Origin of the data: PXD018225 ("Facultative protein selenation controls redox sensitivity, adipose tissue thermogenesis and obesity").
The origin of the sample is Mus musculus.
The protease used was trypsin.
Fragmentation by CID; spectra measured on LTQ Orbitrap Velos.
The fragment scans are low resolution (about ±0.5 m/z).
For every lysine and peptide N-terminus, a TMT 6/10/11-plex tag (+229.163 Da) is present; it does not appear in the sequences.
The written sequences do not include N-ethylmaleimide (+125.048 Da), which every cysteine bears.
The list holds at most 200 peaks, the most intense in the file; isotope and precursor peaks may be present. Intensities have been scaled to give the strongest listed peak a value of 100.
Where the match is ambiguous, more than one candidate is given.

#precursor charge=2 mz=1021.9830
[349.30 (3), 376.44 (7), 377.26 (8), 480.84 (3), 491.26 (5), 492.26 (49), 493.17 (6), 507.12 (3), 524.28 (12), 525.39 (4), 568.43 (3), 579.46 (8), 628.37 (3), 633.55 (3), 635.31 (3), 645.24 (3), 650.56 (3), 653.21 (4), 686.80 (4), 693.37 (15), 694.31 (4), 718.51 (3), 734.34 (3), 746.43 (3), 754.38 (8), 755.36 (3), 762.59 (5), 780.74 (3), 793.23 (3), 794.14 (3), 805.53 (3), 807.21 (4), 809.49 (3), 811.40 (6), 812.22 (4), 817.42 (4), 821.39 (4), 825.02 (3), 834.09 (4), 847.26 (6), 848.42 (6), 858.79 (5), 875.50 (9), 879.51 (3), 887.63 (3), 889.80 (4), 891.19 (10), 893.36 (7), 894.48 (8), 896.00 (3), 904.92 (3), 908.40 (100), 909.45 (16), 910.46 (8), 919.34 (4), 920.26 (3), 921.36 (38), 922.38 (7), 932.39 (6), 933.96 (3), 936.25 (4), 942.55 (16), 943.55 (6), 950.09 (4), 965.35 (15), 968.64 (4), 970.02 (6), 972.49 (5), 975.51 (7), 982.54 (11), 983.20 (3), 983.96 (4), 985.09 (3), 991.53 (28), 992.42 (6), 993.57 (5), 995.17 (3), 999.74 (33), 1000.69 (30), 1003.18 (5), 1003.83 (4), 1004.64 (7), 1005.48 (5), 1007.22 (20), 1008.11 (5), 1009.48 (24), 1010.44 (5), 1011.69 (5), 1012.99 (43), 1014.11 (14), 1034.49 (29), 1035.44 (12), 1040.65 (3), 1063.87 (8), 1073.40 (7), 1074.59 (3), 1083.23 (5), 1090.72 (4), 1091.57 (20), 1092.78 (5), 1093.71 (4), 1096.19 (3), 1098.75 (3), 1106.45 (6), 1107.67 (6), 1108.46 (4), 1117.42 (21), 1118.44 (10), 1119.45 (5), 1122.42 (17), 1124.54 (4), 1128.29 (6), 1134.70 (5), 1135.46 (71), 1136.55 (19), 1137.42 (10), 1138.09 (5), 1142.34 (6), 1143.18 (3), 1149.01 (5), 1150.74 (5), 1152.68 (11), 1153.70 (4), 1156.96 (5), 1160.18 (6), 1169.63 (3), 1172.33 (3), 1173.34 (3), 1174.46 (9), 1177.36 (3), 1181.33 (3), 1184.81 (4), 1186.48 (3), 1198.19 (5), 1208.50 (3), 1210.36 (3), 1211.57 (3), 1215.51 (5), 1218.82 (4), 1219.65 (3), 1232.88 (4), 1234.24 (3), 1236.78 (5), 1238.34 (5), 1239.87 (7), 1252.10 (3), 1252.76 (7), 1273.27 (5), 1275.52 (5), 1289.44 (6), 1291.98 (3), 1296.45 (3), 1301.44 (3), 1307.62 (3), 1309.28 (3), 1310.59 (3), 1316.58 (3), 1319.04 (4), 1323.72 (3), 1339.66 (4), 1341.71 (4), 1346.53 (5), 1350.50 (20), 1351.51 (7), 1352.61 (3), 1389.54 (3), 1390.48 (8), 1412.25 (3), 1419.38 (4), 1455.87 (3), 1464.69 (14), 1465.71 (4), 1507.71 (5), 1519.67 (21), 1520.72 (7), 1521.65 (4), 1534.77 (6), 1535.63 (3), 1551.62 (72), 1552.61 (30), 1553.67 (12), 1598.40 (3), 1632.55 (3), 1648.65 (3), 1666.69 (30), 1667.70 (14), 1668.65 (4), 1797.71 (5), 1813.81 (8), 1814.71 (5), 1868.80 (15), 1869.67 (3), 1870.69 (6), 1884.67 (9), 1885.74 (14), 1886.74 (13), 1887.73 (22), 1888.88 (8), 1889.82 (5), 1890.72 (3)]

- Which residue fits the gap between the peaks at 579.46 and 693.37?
  Gap of 113.91 observed, consistent with residue mass 114.04 for asparagine (N).

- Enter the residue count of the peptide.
  Its length is 15 residues.

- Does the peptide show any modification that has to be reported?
  None.

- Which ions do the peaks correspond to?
  m/z 524.28: y4
m/z 653.21: y5
m/z 754.38: y6
m/z 811.40: y7
m/z 908.40: y8
m/z 1009.48: y9
m/z 1122.42: y10
m/z 1350.50: y11
m/z 1464.69: y12
m/z 1551.62: y13
m/z 1666.69: y14
m/z 492.26: b2
m/z 579.46: b3
m/z 693.37: b4
m/z 921.36: b5
m/z 1034.49: b6
m/z 1135.46: b7
m/z 1519.67: b11
m/z 1797.71: b13
m/z 1868.80: b14
m/z 635.31: y5-H2O
m/z 991.53: y9-H2O
m/z 1117.42: b7-H2O
m/z 1215.51: b8-NH3
m/z 349.30: a1
m/z 893.36: a5
m/z 377.26: y3 or b1
m/z 1012.99: prec-H2O++
m/z 493.17: b2 isotope
m/z 525.39: y4 isotope
m/z 694.31: b4 isotope
m/z 755.36: y6 isotope
m/z 909.45: y8 isotope
m/z 922.38: b5 isotope
m/z 1010.44: y9 isotope
m/z 1035.44: b6 isotope
m/z 1136.55: b7 isotope
m/z 1351.51: y11 isotope
m/z 1465.71: y12 isotope
m/z 1520.72: b11 isotope
m/z 1552.61: y13 isotope
m/z 1667.70: y14 isotope
m/z 1869.67: b14 isotope

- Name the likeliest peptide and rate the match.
  FDSNCITPGTEFMAR (confidence 99%)

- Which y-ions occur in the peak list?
  y4, y5, y6, y7, y8, y9, y10, y11, y12, y13 and y14.

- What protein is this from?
  5'-3' exoribonuclease 1 (Xrn1, P97789), residues 128 to 142.